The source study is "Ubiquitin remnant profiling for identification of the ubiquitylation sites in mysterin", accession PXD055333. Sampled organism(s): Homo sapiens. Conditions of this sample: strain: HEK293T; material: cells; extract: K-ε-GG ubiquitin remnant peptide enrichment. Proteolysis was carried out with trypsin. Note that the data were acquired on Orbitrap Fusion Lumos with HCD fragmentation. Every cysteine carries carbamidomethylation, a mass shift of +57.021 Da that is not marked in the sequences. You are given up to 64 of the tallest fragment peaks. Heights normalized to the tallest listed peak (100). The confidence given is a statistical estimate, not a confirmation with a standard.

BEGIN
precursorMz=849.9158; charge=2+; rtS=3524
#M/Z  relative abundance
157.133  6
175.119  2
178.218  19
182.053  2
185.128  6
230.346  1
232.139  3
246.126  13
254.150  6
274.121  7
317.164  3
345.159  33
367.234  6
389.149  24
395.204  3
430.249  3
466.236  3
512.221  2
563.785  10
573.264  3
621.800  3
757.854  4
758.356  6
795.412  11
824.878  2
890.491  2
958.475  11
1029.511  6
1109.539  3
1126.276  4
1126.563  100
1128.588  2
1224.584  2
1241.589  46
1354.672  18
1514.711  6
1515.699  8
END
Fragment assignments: a2 (157.133), y1 (175.119), b2 (185.128), y2 (232.139), int. IC-CO (246.126), int. IC (274.121), a3 (317.164), b3 (345.159), int. CID (389.149), y3 (395.204), y4 (466.236), y9^2 (563.785), b5 (573.264), y12^2 (757.854), y12^2 isotope (758.356), y6 (795.412), y7 (958.475), y8 (1029.511), y9-NH3 (1109.539), y9 (1126.563), y10 (1241.589), y11 (1354.672), y12 (1514.711)
Ranked matches: {"AICIDPAYSK[GG]AYGR": "secure, 99%"}
Mods: a diglycine remnant of ubiquitin on K10
Elemental formula: C74H115N21O23S
Theoretical neutral mass: 1697.8195 Da
Intensity explained: 84%
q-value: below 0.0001
Source protein: Small glutamine-rich tetratricopeptide repeat-containing protein alpha (SGTA, O43765)
Organism: Homo sapiens
Residues whose order the peaks leave open: A1-I2, S9-K10